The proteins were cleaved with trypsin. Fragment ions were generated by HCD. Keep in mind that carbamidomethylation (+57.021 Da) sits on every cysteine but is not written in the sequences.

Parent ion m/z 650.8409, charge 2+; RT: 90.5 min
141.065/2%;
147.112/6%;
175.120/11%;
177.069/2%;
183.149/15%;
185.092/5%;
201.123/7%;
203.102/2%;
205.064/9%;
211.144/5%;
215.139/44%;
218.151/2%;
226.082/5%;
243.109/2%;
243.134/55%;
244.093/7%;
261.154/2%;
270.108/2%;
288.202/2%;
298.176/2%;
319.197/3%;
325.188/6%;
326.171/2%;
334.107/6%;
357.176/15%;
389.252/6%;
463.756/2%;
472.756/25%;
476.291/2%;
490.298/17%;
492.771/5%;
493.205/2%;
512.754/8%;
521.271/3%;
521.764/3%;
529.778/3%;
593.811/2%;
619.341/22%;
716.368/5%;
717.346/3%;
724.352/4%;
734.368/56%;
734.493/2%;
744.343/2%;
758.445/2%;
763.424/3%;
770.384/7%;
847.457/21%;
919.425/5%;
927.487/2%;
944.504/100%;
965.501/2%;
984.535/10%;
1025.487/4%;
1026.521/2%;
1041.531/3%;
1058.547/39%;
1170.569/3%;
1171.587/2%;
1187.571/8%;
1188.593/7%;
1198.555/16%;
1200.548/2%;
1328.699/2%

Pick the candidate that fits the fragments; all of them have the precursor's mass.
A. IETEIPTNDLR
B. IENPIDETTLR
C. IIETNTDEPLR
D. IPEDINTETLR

B, which is IENPIDETTLR.

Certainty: 0.99
Peak labels: 175.120 (y1) | 183.149 (PI-28 internal) | 185.092 (TT-18 internal) | 203.102 (TT internal) | 211.144 (PI internal) | 215.139 (a2) | 226.082 (EN-18 internal) | 243.134 (b2) | 244.093 (EN internal) | 288.202 (y2) | 325.188 (NPI internal) | 326.171 (PID internal) | 357.176 (b3) | 389.252 (y3) | 472.756 (y8^2+) | 490.298 (y4) | 529.778 (y9^2+) | 619.341 (y5) | 717.346 (y6-17) | 734.368 (y6) | 847.457 (y7) | 927.487 (y8-17) | 944.504 (y8) | 1041.531 (y9-17) | 1058.547 (y9) | 1170.569 (y10-17)